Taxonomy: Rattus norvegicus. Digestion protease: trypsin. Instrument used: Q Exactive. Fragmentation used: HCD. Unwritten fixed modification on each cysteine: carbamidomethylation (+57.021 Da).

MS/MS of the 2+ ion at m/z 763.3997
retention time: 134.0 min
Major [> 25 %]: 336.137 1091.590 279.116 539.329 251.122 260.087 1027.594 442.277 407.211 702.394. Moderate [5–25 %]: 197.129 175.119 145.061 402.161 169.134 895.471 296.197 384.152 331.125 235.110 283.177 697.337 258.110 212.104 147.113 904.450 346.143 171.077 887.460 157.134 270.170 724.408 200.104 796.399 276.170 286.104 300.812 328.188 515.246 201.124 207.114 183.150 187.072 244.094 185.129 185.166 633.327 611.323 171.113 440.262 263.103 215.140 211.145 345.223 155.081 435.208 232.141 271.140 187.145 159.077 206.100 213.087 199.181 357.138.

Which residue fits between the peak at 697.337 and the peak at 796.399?
Gap 99.062: valine (V), residue mass 99.068.

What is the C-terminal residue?
Lysine, K.

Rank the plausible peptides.
MFGVPVVVAM(ox)NAFK (99%)

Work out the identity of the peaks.
147.11: y1, 251.12: a2, 276.17: y2-H2O, 279.12: b2, 296.20: int(VPV), 336.14: b3, 407.21: a4, 435.21: b4, 697.34: y6, 796.40: y7, 895.47: y8, 1027.59: y10-CH4SO, 1091.59: y10

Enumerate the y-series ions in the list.
y1, y6, y7, y8 and y10.

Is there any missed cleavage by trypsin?
No missed sites.